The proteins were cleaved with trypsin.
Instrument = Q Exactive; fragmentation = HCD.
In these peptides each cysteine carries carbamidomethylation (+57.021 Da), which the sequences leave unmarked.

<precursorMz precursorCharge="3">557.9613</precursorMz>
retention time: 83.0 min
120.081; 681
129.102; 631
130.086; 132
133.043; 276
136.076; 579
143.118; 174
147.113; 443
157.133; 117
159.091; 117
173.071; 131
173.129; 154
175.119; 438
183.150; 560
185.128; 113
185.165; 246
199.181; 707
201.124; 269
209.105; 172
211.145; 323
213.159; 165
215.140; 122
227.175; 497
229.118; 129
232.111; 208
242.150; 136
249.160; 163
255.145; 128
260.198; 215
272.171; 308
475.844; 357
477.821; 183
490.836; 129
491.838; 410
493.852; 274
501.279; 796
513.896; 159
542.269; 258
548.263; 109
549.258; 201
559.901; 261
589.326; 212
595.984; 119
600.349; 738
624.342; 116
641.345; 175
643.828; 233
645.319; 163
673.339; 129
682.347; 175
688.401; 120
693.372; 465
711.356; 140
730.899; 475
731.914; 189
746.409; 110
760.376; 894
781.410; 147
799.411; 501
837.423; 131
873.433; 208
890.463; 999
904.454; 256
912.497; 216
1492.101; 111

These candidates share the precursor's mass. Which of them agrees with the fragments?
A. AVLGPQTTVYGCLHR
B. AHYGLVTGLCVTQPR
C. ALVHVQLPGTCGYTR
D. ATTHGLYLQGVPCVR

Selected: B, AHYGLVTGLCVTQPR. Matched b and y ion counts: 2 for A, 10 for B, 2 for C and 1 for D.

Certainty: near certain, 99%
Peak identities:
175.119 y1 +R
272.171 y2 +P
501.279 y4 +TQ
600.349 y5 +V
760.376 y6 +C
209.105 b2 +AH
542.269 b5 +YGL
641.345 b6 +V
799.411 b8 +TG
912.497 b9 +L
255.145 y2-17
781.410 b8-18
133.043 imm C(cam)
136.076 imm Y